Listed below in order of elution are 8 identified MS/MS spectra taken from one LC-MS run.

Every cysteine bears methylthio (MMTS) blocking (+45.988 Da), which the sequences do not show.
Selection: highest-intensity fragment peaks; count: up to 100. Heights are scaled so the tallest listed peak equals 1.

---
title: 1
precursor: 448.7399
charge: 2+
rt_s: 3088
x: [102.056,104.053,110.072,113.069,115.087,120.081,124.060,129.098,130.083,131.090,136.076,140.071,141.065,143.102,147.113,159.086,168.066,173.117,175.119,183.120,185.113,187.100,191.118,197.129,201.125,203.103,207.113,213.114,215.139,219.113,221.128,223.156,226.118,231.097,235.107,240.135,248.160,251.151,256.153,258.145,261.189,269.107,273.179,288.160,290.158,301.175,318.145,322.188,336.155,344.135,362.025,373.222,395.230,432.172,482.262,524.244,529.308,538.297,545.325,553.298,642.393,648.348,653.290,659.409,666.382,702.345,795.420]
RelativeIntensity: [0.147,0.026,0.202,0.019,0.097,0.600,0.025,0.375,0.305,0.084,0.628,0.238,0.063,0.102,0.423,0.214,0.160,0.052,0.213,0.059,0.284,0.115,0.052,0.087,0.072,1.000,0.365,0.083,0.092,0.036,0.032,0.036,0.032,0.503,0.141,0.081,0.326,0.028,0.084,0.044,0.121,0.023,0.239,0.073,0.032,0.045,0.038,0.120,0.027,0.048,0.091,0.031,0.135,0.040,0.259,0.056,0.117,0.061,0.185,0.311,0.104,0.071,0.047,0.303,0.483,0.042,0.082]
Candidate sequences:
1. TELASFTK: 99%
Chemical formula: C40H65N9O14
Calculated mass: 895.4651 Da
Peak assignments: [(102.06, "E immonium"), (120.08, "F immonium"), (147.11, "y1"), (203.10, "a2"), (231.10, "b2"), (248.16, "y2"), (318.15, "internal-SFT-H2O"), (336.16, "internal-SFT"), (395.23, "y3"), (482.26, "y4"), (553.30, "y5"), (666.38, "y6"), (795.42, "y7")]

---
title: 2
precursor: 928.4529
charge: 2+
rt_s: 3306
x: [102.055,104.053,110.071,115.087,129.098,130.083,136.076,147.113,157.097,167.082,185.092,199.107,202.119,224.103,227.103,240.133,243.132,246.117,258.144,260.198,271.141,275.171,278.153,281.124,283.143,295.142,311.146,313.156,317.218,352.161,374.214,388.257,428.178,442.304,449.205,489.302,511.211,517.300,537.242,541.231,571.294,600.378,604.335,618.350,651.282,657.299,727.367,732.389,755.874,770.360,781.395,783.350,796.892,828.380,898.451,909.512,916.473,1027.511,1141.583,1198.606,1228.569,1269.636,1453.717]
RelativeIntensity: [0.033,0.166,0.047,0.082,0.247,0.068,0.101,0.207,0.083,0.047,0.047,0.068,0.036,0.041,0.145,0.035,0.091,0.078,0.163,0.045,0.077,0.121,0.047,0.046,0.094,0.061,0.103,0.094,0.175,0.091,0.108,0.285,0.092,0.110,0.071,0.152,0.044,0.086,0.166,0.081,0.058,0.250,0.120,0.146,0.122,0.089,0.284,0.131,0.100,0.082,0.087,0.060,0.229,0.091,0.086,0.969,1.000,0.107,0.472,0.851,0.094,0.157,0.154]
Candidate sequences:
1. GVMGGPSAGPQPSGADTIQK with an M+1 precursor: 99%
Chemical formula: C77H127N23O28S
Calculated mass: 1853.8942 Da
Peak assignments: [(104.05, "M immonium"), (147.11, "y1"), (157.10, "b2"), (167.08, "internal-PS-H2O"), (185.09, "internal-PS"), (258.14, "y2-NH3"), (275.17, "y2"), (283.14, "internal-GPQ"), (388.26, "y3"), (428.18, "internal-PSGAD"), (489.30, "y4"), (571.29, "y11++"), (604.34, "y5"), (657.30, "b8"), (727.37, "y15++"), (732.39, "y7"), (755.87, "y16++"), (916.47, "y9"), (1027.51, "y10-NH3"), (1141.58, "y11"), (1198.61, "y12"), (1269.64, "y13"), (1453.72, "y15")]

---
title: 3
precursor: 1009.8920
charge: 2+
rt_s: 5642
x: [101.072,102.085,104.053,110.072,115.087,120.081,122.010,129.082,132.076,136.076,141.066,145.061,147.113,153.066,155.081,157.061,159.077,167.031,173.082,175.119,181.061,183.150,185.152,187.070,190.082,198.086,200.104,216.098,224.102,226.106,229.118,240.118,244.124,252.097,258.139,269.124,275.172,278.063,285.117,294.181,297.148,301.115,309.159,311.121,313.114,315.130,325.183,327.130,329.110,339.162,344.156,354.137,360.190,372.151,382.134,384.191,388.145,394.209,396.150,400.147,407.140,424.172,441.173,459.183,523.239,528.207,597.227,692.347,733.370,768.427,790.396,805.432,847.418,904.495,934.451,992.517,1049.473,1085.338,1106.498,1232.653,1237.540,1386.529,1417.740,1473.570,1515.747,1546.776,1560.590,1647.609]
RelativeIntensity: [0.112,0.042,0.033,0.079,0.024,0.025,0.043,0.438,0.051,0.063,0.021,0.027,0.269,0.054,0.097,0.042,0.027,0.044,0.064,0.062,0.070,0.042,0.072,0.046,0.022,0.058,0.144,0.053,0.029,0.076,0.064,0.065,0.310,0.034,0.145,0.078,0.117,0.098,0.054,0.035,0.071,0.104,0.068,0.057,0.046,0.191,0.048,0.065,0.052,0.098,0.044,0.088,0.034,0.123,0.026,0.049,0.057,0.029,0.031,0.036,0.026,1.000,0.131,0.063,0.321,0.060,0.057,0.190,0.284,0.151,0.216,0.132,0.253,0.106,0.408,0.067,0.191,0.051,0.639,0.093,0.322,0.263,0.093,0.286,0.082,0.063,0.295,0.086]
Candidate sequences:
1. AGADGSSSCMGDSGGPLVCQK: 99%
Chemical formula: C76H127N23O31S5
Calculated mass: 2017.7672 Da
Peak assignments: [(101.07, "a2"), (104.05, "M immonium"), (145.06, "internal-GS"), (147.11, "y1"), (155.08, "internal-GP"), (159.08, "internal-AD-CO"), (187.07, "internal-AD"), (200.10, "b3"), (275.17, "y2"), (278.06, "internal-CQ"), (301.12, "internal-GADG"), (315.13, "b4"), (344.16, "a5"), (354.14, "b5-H2O"), (372.15, "b5"), (407.14, "y3-NH3"), (424.17, "y3"), (441.17, "b6-H2O"), (459.18, "b6"), (523.24, "y4"), (528.21, "b7-H2O"), (733.37, "y6"), (790.40, "y7"), (847.42, "y8"), (934.45, "y9"), (1049.47, "y10"), (1085.34, "b12"), (1106.50, "y11"), (1237.54, "y12"), (1386.53, "y13"), (1473.57, "y14"), (1560.59, "y15")]

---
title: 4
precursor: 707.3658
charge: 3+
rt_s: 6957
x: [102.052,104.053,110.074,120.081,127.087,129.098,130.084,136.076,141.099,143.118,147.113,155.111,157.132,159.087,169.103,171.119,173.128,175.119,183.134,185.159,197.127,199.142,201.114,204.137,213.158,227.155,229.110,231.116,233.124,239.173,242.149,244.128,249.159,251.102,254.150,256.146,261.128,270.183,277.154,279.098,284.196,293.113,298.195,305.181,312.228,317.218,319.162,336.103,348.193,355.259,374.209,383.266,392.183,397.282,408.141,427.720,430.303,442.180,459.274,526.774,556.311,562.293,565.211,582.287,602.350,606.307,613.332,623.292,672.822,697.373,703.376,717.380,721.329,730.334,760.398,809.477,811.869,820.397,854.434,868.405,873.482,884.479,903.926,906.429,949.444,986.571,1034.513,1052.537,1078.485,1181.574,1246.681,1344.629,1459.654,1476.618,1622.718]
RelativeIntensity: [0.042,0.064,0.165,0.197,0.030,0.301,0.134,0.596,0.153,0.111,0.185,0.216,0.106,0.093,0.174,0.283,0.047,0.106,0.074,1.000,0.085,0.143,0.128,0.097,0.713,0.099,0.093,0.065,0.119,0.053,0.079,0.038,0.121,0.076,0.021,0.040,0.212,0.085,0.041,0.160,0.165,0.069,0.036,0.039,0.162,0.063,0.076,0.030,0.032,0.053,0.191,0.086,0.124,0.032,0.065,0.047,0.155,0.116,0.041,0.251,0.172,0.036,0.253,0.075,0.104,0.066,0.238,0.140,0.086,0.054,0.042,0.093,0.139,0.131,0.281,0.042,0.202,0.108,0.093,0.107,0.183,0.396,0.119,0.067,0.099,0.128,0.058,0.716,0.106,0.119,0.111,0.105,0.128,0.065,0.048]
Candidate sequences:
1. LVVALYDYEPTHDGDLGLK with an M+2 precursor: 99%
Chemical formula: C97H148N22O31
Calculated mass: 2117.0681 Da
Peak assignments: [(110.07, "H immonium"), (130.08, "y1-NH3"), (136.08, "Y immonium"), (147.11, "y1"), (213.16, "b2"), (270.18, "internal-VVA"), (284.20, "internal-VAL"), (312.23, "b3"), (317.22, "y3"), (348.19, "internal-ALY"), (383.27, "b4"), (392.18, "internal-LYD"), (408.14, "internal-DYE"), (427.72, "y8++"), (430.30, "y4"), (526.77, "y10++"), (582.29, "y11-H2O++"), (602.35, "y6"), (672.82, "y12++"), (717.38, "y7"), (721.33, "y13-H2O++"), (730.33, "y13++"), (811.87, "y14++"), (854.43, "y8"), (868.41, "y15++"), (903.93, "y16++"), (1034.51, "y10-H2O"), (1052.54, "y10"), (1181.57, "y11"), (1344.63, "y12"), (1459.65, "y13"), (1622.72, "y14")]

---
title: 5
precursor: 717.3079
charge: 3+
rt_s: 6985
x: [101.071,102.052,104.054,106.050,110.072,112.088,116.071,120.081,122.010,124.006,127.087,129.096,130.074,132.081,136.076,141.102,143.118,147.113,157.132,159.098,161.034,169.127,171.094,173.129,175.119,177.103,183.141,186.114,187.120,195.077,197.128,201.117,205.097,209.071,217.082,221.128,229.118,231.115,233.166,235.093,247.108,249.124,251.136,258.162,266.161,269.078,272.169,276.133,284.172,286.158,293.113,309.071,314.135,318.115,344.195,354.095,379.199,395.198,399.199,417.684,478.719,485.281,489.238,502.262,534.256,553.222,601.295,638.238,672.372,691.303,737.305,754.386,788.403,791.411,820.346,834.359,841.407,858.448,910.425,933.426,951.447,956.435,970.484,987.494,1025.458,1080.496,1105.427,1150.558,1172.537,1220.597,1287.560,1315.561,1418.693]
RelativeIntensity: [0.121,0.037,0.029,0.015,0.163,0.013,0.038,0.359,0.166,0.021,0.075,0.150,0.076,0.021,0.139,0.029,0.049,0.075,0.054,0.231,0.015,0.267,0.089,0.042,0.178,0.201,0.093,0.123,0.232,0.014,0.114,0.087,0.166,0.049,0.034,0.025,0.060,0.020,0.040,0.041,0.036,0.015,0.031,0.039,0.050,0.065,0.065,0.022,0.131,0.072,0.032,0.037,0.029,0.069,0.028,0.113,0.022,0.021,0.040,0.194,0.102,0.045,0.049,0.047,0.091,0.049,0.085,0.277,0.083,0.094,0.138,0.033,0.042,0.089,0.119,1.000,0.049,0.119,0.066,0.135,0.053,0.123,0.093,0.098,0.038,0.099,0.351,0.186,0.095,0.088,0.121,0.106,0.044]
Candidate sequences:
1. DPTVEREECPIPVCGQER with an M+1 precursor: 90%
Chemical formula: C86H141N25O31S4
Calculated mass: 2147.9108 Da
Peak assignments: [(101.07, "Q immonium"), (112.09, "R-NH3 immonium"), (175.12, "y1"), (195.08, "b2-H2O"), (314.14, "b3"), (395.20, "b4-H2O"), (417.68, "y7++"), (478.72, "b8++"), (489.24, "y4"), (553.22, "b9++"), (638.24, "y5"), (737.31, "y6"), (834.36, "y7"), (956.44, "b8"), (1105.43, "b9"), (1315.56, "b11")]

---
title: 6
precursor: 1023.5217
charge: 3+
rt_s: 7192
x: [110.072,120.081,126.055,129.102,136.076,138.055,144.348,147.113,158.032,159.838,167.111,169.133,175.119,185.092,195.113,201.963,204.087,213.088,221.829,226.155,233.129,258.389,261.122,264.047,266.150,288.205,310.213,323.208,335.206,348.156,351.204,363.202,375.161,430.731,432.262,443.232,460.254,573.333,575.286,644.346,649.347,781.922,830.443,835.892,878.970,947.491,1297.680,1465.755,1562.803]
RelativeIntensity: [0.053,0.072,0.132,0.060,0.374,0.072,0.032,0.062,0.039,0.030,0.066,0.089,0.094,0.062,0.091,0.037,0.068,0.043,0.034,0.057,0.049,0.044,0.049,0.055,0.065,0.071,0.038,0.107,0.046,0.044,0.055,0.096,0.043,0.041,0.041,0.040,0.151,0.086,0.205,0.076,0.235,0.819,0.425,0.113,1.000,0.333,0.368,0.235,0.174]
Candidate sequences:
1. SPYLNPYSNIYPPPPAPGPVPNYPTVTR: 90%
Chemical formula: C145H210N34O40
Calculated mass: 3067.5444 Da
Peak assignments: [(136.08, "Y immonium"), (175.12, "y1"), (185.09, "b2"), (195.11, "internal-PP"), (233.13, "internal-PY-CO"), (261.12, "internal-PY"), (266.15, "internal-PPA"), (348.16, "b3"), (351.20, "internal-PGPV"), (363.20, "internal-PPPA"), (443.23, "b4-H2O"), (460.25, "internal-PPPPA"), (573.33, "y5"), (575.29, "b5"), (649.35, "y12++"), (781.92, "y15++"), (830.44, "y16++"), (878.97, "y17++"), (947.49, "y8"), (1297.68, "y12"), (1465.76, "y14"), (1562.80, "y15")]

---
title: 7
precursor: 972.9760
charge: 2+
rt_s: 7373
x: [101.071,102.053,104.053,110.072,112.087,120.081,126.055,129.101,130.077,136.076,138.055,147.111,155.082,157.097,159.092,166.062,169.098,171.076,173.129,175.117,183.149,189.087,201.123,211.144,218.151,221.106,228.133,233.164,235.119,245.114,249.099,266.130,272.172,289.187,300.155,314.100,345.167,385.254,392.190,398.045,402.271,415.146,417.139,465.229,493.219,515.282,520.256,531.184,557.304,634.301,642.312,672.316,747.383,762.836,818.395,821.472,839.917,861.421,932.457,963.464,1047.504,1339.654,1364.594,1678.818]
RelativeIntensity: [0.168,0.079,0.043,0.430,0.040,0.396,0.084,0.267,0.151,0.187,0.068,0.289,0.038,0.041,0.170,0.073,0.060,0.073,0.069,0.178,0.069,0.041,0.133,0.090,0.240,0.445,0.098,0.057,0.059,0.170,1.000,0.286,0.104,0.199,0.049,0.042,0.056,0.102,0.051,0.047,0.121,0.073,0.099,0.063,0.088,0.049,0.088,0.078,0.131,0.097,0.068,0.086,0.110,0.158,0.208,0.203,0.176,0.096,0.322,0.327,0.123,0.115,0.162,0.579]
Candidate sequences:
1. QHPFFQNINWDDLAAK with an M+1 precursor: 90%
Chemical formula: C90H126N24O25
Calculated mass: 1942.9326 Da
Peak assignments: [(101.07, "a1"), (110.07, "H immonium"), (120.08, "F immonium"), (129.10, "y1-H2O"), (147.11, "y1"), (159.09, "W immonium"), (201.12, "y2-NH3"), (218.15, "y2"), (228.13, "internal-NI"), (235.12, "internal-HP"), (249.10, "b2-NH3"), (266.13, "b2"), (289.19, "y3"), (300.16, "internal-DLA"), (345.17, "b3-H2O"), (402.27, "y4"), (417.14, "internal-WDD"), (493.22, "b4-NH3"), (520.26, "internal-PFFQ"), (531.18, "internal-NWDD"), (634.30, "internal-PFFQN"), (747.38, "internal-PFFQNI"), (762.84, "b12-H2O++"), (818.40, "y7"), (839.92, "y14++"), (932.46, "y8"), (963.46, "parent-H2O++"), (1678.82, "y14")]

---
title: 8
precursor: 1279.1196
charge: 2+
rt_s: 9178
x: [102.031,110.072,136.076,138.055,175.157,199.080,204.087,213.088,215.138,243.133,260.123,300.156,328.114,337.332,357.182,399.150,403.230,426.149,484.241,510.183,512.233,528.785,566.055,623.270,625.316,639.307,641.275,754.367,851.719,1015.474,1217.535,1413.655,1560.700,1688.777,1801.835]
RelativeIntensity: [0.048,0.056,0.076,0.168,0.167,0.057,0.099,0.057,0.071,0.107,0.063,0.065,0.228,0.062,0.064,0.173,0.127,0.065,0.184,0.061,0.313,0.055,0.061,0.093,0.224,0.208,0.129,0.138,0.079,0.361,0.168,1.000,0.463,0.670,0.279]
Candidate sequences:
1. LEPDDALLGAFPVSDGCGLHVIDR with an M+2 precursor: 90%
Chemical formula: C111H175N29O36S2
Calculated mass: 2554.2196 Da
Peak assignments: [(110.07, "H immonium"), (215.14, "a2"), (243.13, "b2"), (300.16, "internal-DAL"), (328.11, "internal-PDD"), (399.15, "internal-PDDA"), (403.23, "y3"), (512.23, "internal-PDDAL"), (623.27, "b6-H2O"), (625.32, "internal-PDDALL"), (641.28, "b6"), (754.37, "b7"), (1015.47, "y9"), (1217.54, "y11"), (1413.66, "y13"), (1560.70, "y14"), (1688.78, "y16")]

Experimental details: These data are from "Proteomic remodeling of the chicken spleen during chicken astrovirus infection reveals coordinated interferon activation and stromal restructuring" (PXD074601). Sampled organism(s): Gallus gallus. Sample details: strain: specific-pathogen-free White Leghorn; material: spleen; time: 4 days post-infection. Proteins were proteolysed with trypsin. MS/MS acquired on Q Exactive.